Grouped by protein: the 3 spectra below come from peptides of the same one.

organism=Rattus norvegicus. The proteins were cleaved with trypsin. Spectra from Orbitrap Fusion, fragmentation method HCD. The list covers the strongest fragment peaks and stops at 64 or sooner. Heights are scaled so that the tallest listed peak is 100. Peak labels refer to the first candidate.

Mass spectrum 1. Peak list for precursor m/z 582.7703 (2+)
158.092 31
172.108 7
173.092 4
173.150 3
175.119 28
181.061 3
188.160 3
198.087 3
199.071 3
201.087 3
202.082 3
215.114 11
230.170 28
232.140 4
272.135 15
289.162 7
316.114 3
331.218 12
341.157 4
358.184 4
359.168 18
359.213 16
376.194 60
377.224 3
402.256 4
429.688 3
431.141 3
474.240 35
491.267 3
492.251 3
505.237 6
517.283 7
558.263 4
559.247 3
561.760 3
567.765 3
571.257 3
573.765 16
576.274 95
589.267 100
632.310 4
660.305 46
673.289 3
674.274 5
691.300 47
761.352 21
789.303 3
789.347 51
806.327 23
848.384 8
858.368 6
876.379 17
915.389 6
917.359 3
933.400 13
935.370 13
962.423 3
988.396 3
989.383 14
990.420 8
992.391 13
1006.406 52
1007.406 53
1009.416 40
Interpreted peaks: 175.119 y1; 232.140 y2; 289.162 y3; 376.194 y4; 505.237 y5; 576.274 y6; 691.300 y7; 806.327 y8; 359.213 b1; 474.240 b2; 589.267 b3; 660.305 b4; 789.347 b5; 876.379 b6; 933.400 b7; 990.420 b8; 158.092 y1-NH3; 215.114 y2-NH3; 272.135 y3-NH3; 358.184 y4-H2O; 359.168 y4-NH3; 558.263 y6-H2O; 559.247 y6-NH3; 673.289 y7-H2O; 674.274 y7-NH3; 789.303 y8-NH3; 571.257 b3-H2O; 858.368 b6-H2O; 915.389 b7-H2O; 331.218 a1; 632.310 a4; 761.352 a5; 848.384 a6; 962.423 a8; 573.765 prec-H2O++; 173.092 internal AE-CO; 201.087 internal AE; 202.082 internal SGG; 316.114 internal DAE; 431.141 internal DDAE; 230.170 tag ion
Top hit: [+229.1629]-EDDAESGGR - 0.99

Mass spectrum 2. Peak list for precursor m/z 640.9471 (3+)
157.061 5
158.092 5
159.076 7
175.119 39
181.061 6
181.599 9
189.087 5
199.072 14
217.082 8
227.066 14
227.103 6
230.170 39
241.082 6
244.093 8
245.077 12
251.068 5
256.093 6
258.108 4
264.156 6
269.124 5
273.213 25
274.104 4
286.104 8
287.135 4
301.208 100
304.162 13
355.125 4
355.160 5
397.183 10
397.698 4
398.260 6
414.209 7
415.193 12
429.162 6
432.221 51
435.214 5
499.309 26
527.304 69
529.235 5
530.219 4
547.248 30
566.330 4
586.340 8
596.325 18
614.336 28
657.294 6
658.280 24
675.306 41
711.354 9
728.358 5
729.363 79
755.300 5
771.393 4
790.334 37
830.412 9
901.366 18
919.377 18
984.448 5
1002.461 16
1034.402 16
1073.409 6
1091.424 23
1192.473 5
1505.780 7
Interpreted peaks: 175.119 y1; 304.162 y2; 432.221 y3; 547.248 y4; 675.306 y5; 790.334 y6; 919.377 y7; 1034.402 y8; 1091.424 y9; 1192.473 y10; 301.208 b1; 398.260 b2; 527.304 b3; 614.336 b4; 729.363 b5; 830.412 b6; 1002.461 b8; 158.092 y1-NH3; 287.135 y2-NH3; 414.209 y3-H2O; 415.193 y3-NH3; 529.235 y4-H2O; 530.219 y4-NH3; 657.294 y5-H2O; 658.280 y5-NH3; 901.366 y7-H2O; 1073.409 y9-H2O; 596.325 b4-H2O; 711.354 b5-H2O; 984.448 b8-H2O; 273.213 a1; 499.309 a3; 586.340 a4; 159.076 internal TG; 189.087 internal ES-CO; 199.072 internal ES-H2O; 217.082 internal ES; 227.066 internal DE-H2O; 227.103 internal PE; 244.093 internal DQ; 245.077 internal DE; 256.093 internal DTG-H2O; 258.108 internal QE; 274.104 internal DTG; 429.162 internal PESD; 230.170 tag ion
Top hit: [+229.1629]-APESDTGDEDQDQER - 0.99

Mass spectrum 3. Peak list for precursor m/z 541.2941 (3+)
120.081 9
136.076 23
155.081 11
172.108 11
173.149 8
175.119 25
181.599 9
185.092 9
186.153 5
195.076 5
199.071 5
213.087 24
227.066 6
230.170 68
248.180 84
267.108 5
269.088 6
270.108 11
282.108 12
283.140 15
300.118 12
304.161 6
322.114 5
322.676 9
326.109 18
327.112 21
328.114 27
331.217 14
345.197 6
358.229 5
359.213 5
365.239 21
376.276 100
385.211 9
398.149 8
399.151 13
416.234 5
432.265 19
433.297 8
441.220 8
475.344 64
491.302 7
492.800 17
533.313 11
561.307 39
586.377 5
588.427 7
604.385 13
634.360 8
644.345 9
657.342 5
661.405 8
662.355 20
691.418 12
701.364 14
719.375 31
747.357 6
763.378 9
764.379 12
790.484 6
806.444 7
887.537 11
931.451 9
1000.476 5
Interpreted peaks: 376.276 y1; 475.344 y2; 604.385 y3; 691.418 y4; 806.444 y5; 331.217 b1; 432.265 b2; 561.307 b3; 662.355 b4; 719.375 b5; 931.451 b7; 586.377 y3-H2O; 644.345 b4-H2O; 701.364 b5-H2O; 1000.476 b8-H2O; 533.313 a3; 634.360 a4; 270.108 internal GPD; 282.108 internal PDS-H2O; 300.118 internal PDS; 230.170 tag ion
Top hit: [+229.1629]-TTETGPDSEVK[+229.1629] - 0.99

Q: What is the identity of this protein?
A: Band 4.1-like protein 1 (Epb41l1, Q9WTP0).

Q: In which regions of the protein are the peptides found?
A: TTETGPDSEVK (2-12), EDDAESGGR (456-464), APESDTGDEDQDQER (575-589).

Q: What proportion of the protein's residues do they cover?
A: Out of 879 residues, 35; that is 4%.